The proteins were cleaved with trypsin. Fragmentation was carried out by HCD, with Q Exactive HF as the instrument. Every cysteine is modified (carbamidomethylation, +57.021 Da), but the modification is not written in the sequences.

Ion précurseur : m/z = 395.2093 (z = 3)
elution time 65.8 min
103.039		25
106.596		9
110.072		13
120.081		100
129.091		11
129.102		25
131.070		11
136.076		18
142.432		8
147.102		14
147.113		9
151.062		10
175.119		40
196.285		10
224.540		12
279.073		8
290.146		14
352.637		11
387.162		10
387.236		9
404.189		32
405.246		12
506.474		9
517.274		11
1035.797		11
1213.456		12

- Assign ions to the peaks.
  175.119: y1 +R
290.146: y2 +D
404.189: y3 +N
517.274: y4 +L
405.246: b3 +KLY
387.162: y3-NH3
387.236: b3-H2O
120.081: Imm-F
136.076: Imm-Y

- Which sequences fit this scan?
  KLYFDLNDR [99%]

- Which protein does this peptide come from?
  Dynein 14 kDa light chain, flagellar outer arm (Q39591), residues 46 to 54.

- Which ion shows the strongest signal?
  The peak at m/z 120.081 is assigned to Imm-F, which represents the immonium ion of phenylalanine.

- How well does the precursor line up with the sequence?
  Error in ppm: +2.3 (calculated m/z 395.2084).